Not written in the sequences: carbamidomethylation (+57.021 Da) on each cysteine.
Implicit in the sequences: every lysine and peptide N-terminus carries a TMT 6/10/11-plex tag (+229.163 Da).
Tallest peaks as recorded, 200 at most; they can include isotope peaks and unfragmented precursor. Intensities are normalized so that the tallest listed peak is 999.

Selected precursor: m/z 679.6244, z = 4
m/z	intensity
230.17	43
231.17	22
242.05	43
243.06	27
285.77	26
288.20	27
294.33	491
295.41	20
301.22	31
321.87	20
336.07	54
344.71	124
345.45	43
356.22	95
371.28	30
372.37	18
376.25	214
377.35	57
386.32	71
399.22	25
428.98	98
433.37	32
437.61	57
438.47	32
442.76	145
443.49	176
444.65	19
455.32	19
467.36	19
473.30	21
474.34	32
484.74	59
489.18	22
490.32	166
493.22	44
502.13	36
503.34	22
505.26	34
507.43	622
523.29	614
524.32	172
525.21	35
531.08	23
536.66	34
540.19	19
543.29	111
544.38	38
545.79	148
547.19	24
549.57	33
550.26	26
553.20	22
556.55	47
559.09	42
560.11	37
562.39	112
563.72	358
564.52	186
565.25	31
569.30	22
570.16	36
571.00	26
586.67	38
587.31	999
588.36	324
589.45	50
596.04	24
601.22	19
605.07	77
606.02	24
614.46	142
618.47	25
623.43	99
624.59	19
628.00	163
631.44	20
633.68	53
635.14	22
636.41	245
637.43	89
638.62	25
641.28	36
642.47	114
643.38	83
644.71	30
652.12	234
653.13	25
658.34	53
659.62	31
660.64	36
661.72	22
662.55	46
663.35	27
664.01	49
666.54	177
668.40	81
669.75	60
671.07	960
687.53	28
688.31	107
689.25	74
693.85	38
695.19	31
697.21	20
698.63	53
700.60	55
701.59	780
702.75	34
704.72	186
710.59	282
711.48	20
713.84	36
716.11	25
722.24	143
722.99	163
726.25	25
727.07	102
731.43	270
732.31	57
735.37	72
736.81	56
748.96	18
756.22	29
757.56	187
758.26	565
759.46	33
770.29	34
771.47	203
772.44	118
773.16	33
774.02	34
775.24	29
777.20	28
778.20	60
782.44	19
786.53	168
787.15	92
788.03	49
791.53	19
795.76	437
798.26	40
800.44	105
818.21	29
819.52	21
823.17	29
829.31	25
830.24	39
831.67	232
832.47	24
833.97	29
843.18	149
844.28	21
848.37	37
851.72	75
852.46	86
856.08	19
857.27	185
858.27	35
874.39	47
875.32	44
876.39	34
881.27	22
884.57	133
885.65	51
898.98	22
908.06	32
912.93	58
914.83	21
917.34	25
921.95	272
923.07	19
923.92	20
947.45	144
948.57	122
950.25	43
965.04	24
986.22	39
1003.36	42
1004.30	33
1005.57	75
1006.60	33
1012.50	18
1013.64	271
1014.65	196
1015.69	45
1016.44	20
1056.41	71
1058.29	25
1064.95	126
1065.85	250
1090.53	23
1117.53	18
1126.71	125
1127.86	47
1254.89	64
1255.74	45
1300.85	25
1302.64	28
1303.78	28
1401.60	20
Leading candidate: TLVVELQ(deam)LQSEELEGETPNK
Probability: 98%
Lower-ranked matches: none found
Modifications: deamidation on Q7
Bond coverage: 14 of 19
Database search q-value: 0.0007
Protein match: Guanine nucleotide-binding protein (PAPYR_234, A0ABQ8UVT2)
Position in protein: 269-288
Measured neutral mass: 2714.468 Da
Residues whose order the peaks leave open: T1-V3, E12-E14, G15-E16
Fragment ions:
- 294.33: y3^2
- 344.71: y4^2
- 376.25: y1
- 377.35: y1 iso1
- 490.32: y2
- 507.43: b7^2
- 543.29: b3
- 544.38: b3 iso1
- 587.31: y3
- 588.36: y3 iso1
- 623.43: y9^2
- 642.47: b4
- 671.07: b10^2
- 688.31: y4
- 727.07: b11-H2O^2
- 731.43: y11^2
- 771.47: b5
- 772.44: b5 iso1
- 786.53: y12-H2O^2
- 795.76: y12^2
- 800.44: b12^2 or y5-NH3
- 874.39: y6
- 884.57: b6
- 885.65: b6 iso1
- 921.95: b14^2
- 1013.64: b7
- 1064.95: b17^2
- 1126.71: b8
- 1127.86: b8 iso1

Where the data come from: Species of origin: Paratrimastix pyriformis. Digestion enzyme: trypsin. Instrument: Orbitrap Fusion, CID. Expect fragment mass errors of up to 0.5 m/z.